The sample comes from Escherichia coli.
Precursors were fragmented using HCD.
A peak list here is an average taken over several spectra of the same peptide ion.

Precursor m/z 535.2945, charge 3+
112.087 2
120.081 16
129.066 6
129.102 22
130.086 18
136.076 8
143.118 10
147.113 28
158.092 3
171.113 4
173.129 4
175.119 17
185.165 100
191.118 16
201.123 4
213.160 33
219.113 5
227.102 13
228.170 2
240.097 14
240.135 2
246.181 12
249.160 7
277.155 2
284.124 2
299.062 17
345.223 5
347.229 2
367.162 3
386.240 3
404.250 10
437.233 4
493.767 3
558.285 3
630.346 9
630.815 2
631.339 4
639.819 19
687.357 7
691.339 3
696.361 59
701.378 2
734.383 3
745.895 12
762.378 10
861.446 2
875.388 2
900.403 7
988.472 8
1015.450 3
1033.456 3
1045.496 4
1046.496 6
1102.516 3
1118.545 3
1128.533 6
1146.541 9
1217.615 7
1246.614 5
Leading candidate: LVIYEREAPEGTVK
Reliability: 99%
Formula: C72H118N18O23
Bond coverage: 11 of 13
Species: Escherichia coli
Fragment ions:
| m/z | ion |
|---|---|
| 185.165 | a2 |
| 696.361 | y12^2 |
| 213.160 | b2 |
| 147.113 | y1 |
| 129.102 | y1-18 |
| 639.819 | y11^2 |
| 130.086 | y1-17 |
| 227.102 | int(PE) |
| 745.895 | y13^2 |
| 246.181 | y2 |
| 404.250 | y4 |
| 630.346 | y6 |
| 136.076 | imm Y |
| 687.357 | y12-18^2 |
| 249.160 | int(IY-28) |
| 201.123 | int(TV) |
| 173.129 | int(TV-28) |
| 631.339 | y6 13C |
| 386.240 | y4-18 |
| 558.285 | y10^2 |
| 493.767 | y9^2 |
| 277.155 | int(IY) |
| 112.087 | imm R-17 |
| 701.378 | y7 |
| 228.170 | y2-18 |
| 630.815 | y11-18^2 |
| 347.229 | y3 |
| 284.124 | int(PEG) |